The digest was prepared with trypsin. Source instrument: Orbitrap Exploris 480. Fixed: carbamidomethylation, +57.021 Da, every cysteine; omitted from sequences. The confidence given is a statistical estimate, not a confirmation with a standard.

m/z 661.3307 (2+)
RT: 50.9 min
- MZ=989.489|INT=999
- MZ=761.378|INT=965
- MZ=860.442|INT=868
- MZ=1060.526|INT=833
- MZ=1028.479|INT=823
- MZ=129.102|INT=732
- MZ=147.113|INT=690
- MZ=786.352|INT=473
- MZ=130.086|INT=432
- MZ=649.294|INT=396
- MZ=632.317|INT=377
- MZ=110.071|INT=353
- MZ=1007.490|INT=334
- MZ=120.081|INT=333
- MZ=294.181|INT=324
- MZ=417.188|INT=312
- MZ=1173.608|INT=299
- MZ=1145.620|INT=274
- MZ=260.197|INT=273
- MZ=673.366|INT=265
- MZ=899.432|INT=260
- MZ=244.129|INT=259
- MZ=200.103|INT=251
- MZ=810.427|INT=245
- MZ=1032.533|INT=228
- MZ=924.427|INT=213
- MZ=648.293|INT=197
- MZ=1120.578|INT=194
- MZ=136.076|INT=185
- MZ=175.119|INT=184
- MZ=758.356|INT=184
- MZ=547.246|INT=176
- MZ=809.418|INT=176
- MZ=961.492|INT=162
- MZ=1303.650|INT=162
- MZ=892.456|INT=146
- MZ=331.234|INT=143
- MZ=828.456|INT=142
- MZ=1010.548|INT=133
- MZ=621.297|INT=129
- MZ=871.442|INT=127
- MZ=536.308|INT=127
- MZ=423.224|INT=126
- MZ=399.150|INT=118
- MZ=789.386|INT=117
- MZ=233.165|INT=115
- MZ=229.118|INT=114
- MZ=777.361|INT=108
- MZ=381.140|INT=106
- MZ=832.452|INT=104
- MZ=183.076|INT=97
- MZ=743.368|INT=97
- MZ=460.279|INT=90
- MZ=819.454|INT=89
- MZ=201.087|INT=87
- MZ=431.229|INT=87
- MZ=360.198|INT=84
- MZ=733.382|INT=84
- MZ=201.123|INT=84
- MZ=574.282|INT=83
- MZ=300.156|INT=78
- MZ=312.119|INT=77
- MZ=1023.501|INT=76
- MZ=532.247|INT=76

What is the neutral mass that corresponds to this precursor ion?
1320.647 Da, obtained as 2 × (m/z − 1.00728).

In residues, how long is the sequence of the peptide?
The peptide has 11 residues.

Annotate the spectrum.
| m/z | ion |
|---|---|
| 110.071 | immonium H |
| 120.081 | immonium F |
| 129.102 | y1-H2O |
| 130.086 | y1-NH3 |
| 147.113 | y1 |
| 294.181 | y2 |
| 312.119 | b3 |
| 381.140 | b4-H2O |
| 399.150 | b4 |
| 423.224 | y3 |
| 536.308 | y4 |
| 621.297 | a6 |
| 649.294 | b6 |
| 673.366 | y5 |
| 758.356 | a7 |
| 786.352 | b7 |
| 810.427 | y6 |
| 871.442 | a8 |
| 899.432 | b8 |
| 1010.548 | y8 |
| 1028.479 | b9 |

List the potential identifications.
(-17.03)-QEASLHHIEFK [confident, 98%]
Probably co-isolated: RTSSDTIVEALK (2+), giving y2 260.197, y3 331.234, y4 460.279, b5 547.246, b6 648.293, b7 761.378, b8 860.442, b9 989.489, b10 1060.526, b11 1173.608